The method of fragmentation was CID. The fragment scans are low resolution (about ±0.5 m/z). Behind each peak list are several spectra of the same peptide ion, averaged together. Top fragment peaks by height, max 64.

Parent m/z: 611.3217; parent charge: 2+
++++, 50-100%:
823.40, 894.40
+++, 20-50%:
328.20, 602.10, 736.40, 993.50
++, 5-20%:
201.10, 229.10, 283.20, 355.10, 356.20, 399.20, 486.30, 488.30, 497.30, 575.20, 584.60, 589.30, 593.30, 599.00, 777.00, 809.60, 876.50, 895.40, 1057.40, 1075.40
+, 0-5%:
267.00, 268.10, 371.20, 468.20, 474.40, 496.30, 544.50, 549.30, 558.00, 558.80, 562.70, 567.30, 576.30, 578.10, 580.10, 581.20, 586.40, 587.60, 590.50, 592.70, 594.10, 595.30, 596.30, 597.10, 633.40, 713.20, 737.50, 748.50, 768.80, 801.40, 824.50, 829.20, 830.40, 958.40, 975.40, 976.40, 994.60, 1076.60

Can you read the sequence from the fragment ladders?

The precursor at m/z 611.3217 with charge 2+ has a neutral mass of 1220.629 Da.

y ladder, starting at 19.018 for water plus a proton, read from the C-terminus:
y? 474.40: +455.38 = a gap of unknown composition
y? 589.30: +114.90 = D
y? 736.40: +147.10 = F
y? 823.40: +87.00 = S
y? 894.40: +71.00 = A
y? 993.50: +99.10 = V
Interval from the last y ion to the full peptide (MH+): 228.14 = a gap that fits D + L/I, or E + V, or M + P, or N + N (order open)

b series, read from the N-terminus, beginning at a proton (1.007):
b2 229.10: +228.09 = a gap that fits D + L/I, or E + V, or M + P, or N + N (order open)
b3 328.20: +99.10 = V
b4 399.20: +71.00 = A
b5 486.30: +87.10 = S
b6 633.40: +147.10 = F
b? 976.40: +343.00 = a gap of unknown composition
b? 1075.40: +99.00 = V
From: last b ion; to: whole peptide (MH+ - H2O); difference: 128.23 = K/Q

Joining the ladders at b 976.40 and y 474.40: 228.16 = a gap that fits D + L/I, or E + V, or M + P, or N + N (order open)

Result: <gap 228.09>VASFD<gap 228.16>V(K/Q), incomplete where a mass is shown.

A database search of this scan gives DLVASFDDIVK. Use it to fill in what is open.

228.09 Da is DL, whose residues add up to 228.111.
228.16 Da is DI, whose residues add up to 228.111.
Calculated mass 1220.629 Da; observed 1220.629 Da.

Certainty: 0.99
Labelled peaks: a2 = 201.10, b2 = 229.10, b3 = 328.20, a4 = 371.20, b4 = 399.20, b5-H2O = 468.20, y4 = 474.40, b5 = 486.30, y9-H2O++ = 488.30, y9++ = 497.30, y5 = 589.30, p-H2O++ = 602.10, b6 = 633.40, y6 = 736.40, y6 isotope = 737.50, y7 = 823.40, y7 isotope = 824.50, y8-H2O = 876.50, y8 = 894.40, y8 isotope = 895.40, b9-H2O = 958.40, y9-H2O = 975.40, b9 = 976.40, y9 = 993.50, y9 isotope = 994.60, b10 = 1075.40, b10 isotope = 1076.60